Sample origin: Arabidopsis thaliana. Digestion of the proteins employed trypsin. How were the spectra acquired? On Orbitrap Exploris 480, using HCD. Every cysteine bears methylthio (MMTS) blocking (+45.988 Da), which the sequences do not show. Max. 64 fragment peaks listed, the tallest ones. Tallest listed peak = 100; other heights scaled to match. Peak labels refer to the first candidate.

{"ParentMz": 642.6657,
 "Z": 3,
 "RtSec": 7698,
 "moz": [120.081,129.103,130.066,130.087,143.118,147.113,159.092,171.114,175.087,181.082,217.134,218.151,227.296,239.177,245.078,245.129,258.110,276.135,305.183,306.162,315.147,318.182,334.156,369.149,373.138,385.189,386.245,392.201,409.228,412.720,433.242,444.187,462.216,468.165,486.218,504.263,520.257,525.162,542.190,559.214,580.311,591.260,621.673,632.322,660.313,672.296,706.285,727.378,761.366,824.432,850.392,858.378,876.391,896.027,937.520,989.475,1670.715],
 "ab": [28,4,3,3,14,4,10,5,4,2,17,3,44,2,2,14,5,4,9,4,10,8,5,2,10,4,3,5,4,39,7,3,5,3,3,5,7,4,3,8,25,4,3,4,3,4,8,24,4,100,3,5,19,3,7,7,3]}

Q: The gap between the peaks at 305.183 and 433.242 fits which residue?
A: The gap comes to 128.059. The residue that fits is glutamine (Q), residue mass 128.059.

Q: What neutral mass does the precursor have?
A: The neutral mass is 1924.975 Da, from (m/z − 1.00728) × 3.

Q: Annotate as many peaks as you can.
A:
y1	147.113
y2	218.151
y3	305.183
y4	433.242
y5	580.311
y6	727.378
y7	824.432
y7(2+)	412.720
y8	937.520
b2	171.114
b3	318.182
b4	504.263
b5	632.322
b6	761.366
b7	876.391
b8	989.475
y1-H2O	129.103
y1-NH3	130.087
b7-H2O	858.378
a2	143.118
internal PF-CO	217.134
internal ED	245.078
internal PF	245.129
internal QE	258.110
internal FQ	276.135
internal FW-CO	306.162
internal WQ	315.147
internal FW	334.156
internal QED	373.138
internal PFF	392.201
internal WQE	444.187
internal FWQ	462.216
internal QEDI	486.218
internal PFFQ	520.257
internal WQED	559.214
internal FWQE	591.260
F immonium	120.081
W immonium	159.092

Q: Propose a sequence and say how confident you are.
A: GIFWQEDIIPFFQSAK
Probability: 0.99

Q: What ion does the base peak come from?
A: m/z: 824.432 | Ion: y7 | Description: the last 7 residues (PFFQSAK), charge 1+

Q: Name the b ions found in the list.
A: b2, b3, b4, b5, b6, b7 and b8.